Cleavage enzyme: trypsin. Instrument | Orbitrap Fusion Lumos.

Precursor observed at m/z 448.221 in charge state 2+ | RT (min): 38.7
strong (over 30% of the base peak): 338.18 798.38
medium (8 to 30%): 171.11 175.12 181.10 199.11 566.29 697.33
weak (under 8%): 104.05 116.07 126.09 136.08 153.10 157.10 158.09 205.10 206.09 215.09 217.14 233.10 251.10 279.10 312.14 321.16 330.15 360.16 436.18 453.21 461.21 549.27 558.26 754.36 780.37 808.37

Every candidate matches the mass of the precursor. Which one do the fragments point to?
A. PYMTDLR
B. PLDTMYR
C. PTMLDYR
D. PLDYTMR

Option C, PTMLDYR.

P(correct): 99%
Assignments: 104.05 imm M | 136.08 imm Y | 158.09 y1-NH3+ | 171.11 a2+ | 175.12 y1+ | 181.10 b2-H2O+ | 199.11 b2+ | 205.10 int. TM-CO | 215.09 int. TM-H2O | 233.10 int. TM | 251.10 int. DY-CO | 279.10 int. DY | 312.14 b3-H2O+ | 321.16 y2-NH3+ | 330.15 b3+ | 338.18 y2+ | 360.16 int. MLD | 436.18 y3-NH3+ | 453.21 y3+ | 461.21 int. TMLD | 549.27 y4-NH3+ | 558.26 b5+ | 566.29 y4+ | 697.33 y5+ | 780.37 y6-H2O+ | 798.38 y6+